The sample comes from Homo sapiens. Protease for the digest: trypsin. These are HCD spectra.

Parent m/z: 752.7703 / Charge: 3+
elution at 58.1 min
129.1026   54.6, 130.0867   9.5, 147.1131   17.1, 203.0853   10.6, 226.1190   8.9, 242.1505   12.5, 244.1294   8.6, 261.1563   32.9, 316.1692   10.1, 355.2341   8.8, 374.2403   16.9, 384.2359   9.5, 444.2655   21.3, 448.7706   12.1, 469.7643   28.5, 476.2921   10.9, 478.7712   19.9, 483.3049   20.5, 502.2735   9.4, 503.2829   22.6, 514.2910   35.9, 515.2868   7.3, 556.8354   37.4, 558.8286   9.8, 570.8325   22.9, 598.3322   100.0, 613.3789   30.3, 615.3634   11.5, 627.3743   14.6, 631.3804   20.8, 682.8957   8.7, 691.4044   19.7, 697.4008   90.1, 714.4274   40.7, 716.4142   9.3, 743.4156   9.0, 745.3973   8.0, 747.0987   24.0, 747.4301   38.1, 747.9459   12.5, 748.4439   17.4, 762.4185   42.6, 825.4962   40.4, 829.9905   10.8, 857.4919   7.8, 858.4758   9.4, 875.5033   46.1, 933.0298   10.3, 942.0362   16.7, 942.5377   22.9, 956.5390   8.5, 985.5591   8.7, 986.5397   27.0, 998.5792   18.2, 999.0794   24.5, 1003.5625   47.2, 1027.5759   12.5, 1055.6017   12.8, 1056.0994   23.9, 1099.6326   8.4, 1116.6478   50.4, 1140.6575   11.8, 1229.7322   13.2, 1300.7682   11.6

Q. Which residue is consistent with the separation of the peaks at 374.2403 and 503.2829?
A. Peak-to-peak difference 129.0426; matches glutamate (E), residue mass 129.0426.

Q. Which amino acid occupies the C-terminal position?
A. Lysine, K.

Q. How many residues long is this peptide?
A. Number of residues: 19.

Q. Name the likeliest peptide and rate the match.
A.
- RVQVDVKMAILQIMKELNK (almost certain)

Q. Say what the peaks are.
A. y1 at 147.11, y2 at 261.16, y3 at 374.24, y4 at 503.28, y5 at 631.38, y6 at 762.42, y7 at 875.50, y8 at 1003.56, y9 at 1116.65, y9++ at 558.83, y10 at 1229.73, y10++ at 615.36, y11 at 1300.77, y12++ at 716.41, y14++ at 829.99, b3 at 384.24, b4 at 483.30, b5 at 598.33, b6 at 697.40, b7 at 825.50, b8 at 956.54, b8++ at 478.77, b9 at 1027.58, b9++ at 514.29, b10 at 1140.66, b10++ at 570.83, b11++ at 627.37, b12++ at 691.40, b13++ at 747.95, b16++ at 942.04, b17++ at 998.58, b18++ at 1055.60, y1-H2O at 129.10, y1-NH3 at 130.09, y2-NH3 at 244.13, y6-NH3 at 745.40, y7-H2O at 857.49, y7-NH3 at 858.48, y8-H2O at 985.56, y8-NH3 at 986.54, b8-H2O++ at 469.76, b12-NH3++ at 682.90, b16-H2O++ at 933.03, prec-NH3+++ at 747.10, internal MA at 203.09, internal LQ at 242.15, internal MAI at 316.17, internal ILQ at 355.23, internal KMAI at 444.27, internal IMKE at 502.27, prec-NH3+++ iso1 at 747.43, b13++ iso1 at 748.44, b16++ iso1 at 942.54, b17++ iso1 at 999.08, b18++ iso1 at 1056.10

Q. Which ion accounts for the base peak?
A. Identity of m/z 598.3322: b5 - the first 5 residues (RVQVD), charge 1+.

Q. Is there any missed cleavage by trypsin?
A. Uncut after R1, K7 and K15; total 3.